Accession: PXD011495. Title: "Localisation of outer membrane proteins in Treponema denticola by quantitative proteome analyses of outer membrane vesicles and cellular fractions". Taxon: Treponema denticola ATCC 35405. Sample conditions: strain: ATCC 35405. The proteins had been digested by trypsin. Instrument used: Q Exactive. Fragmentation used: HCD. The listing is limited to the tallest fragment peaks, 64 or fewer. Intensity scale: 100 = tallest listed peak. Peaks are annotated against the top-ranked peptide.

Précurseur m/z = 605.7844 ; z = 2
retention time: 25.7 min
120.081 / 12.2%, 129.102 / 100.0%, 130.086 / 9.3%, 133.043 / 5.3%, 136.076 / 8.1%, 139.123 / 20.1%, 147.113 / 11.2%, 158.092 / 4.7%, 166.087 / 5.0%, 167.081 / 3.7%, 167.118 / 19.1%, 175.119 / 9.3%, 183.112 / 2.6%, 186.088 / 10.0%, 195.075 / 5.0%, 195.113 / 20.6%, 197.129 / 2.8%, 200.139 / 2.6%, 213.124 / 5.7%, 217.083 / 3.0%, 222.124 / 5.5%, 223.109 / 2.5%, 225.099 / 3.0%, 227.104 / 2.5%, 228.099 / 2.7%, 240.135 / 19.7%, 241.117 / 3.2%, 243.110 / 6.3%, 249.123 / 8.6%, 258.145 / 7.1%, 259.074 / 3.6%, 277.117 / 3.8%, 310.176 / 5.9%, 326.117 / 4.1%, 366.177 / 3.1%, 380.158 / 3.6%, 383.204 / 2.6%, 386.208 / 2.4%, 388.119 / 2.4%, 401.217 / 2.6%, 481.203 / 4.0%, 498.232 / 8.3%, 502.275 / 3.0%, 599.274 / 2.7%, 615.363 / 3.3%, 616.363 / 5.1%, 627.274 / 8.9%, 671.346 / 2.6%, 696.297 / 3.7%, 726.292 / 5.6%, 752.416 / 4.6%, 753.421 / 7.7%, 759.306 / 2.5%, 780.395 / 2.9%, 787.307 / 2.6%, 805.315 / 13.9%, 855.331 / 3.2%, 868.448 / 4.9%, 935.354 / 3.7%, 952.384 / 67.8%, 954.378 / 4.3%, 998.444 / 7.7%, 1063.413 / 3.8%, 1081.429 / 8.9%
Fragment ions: 147.113 y1 +K, 998.444 y9, 213.124 b2 +[Acetyl]-VA, 129.102 y1-H2O, 130.086 y1-NH3, 258.145 y2-NH3, 386.208 y3-H2O, 195.113 b2-H2O, 136.076 imm Y
Rank 1: [Acetyl]-VAGASYTDEQK, probability 0.30
Precursor neutral mass: 1209.554 Da